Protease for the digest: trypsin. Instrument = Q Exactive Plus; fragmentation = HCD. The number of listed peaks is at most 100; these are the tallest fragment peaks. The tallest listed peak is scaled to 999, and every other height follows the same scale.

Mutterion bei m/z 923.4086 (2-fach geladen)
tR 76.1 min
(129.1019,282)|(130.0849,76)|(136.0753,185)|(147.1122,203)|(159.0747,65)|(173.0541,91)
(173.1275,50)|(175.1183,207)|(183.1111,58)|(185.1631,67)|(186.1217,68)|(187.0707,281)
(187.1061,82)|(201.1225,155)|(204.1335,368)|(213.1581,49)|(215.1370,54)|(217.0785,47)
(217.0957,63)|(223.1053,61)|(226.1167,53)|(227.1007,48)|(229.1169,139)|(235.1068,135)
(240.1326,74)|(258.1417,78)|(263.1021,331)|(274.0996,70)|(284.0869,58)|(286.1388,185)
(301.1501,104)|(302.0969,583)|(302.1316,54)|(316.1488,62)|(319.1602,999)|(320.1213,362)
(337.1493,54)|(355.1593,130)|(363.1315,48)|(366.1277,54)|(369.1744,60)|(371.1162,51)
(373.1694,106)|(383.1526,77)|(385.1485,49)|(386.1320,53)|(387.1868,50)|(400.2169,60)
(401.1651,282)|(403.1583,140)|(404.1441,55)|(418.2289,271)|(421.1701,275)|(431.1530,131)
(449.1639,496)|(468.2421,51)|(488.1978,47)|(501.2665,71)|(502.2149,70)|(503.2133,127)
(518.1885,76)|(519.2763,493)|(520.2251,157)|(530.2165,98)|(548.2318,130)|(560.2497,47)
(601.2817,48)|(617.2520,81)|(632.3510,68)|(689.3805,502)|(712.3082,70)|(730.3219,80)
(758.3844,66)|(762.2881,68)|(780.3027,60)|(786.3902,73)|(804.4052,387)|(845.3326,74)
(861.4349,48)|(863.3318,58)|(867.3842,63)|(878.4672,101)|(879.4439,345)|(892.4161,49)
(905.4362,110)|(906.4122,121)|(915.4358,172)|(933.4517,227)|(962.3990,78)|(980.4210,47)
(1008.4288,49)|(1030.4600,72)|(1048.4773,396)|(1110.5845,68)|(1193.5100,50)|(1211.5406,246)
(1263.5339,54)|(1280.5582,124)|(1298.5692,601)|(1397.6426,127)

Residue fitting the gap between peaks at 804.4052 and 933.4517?
The residue matching the gap of 129.0465 is glutamate (E), residue mass 129.0426.

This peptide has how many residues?
The peptide has 17 residues.

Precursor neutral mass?
1844.803 Da. Working: subtract the proton mass 1.00728 from the m/z, then multiply by 2.

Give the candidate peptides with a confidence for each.
FN(+0.98)GEVSYDEDGITVN(+0.98)GK
Confidence: secure

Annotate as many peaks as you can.
129.10: y1-H2O | 130.08: y1-NH3 | 136.08: immonium Y | 147.11: y1 | 159.07: internal-GE-CO | 173.05: internal-N(+0.98)G | 173.13: internal-TV-CO | 183.11: internal-TV-H2O | 186.12: y2-H2O | 187.07: internal-GE | 187.11: y2-NH3 | 201.12: internal-TV | 204.13: y2 | 215.14: internal-IT | 229.12: internal-EV | 235.11: a2 | 263.10: b2 | 284.09: internal-N(+0.98)GE-H2O | 286.14: internal-GEV | 301.15: y3-H2O | 302.10: internal-N(+0.98)GE | 302.13: y3-NH3 | 316.15: internal-EVS | 319.16: y3 | 320.12: b3 | 366.13: internal-SYD | 373.17: internal-GEVS | 387.19: internal-DGIT | 400.22: y4-H2O | 401.17: internal-N(+0.98)GEV | 418.23: y4 | 421.17: a4 | 431.15: b4-H2O | 449.16: b4 | 501.27: y5-H2O | 519.28: y5 | 530.22: b5-H2O | 548.23: b5 | 617.25: b6-H2O | 689.38: y7 | 786.39: y8-H2O | 804.41: y8 | 915.44: y9-H2O | 933.45: y9 | 1030.46: y10-H2O | 1048.48: y10 | 1211.54: y11 | 1280.56: y12-H2O | 1298.57: y12 | 1397.64: y13

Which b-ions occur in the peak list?
b2, b3, b4 and b5.

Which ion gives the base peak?
m/z 319.1602 is assigned as y3, that is, the last 3 residues (NGK), charge 1+.

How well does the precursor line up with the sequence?
Against the calculated m/z of 923.4049, the error is +4.0 ppm.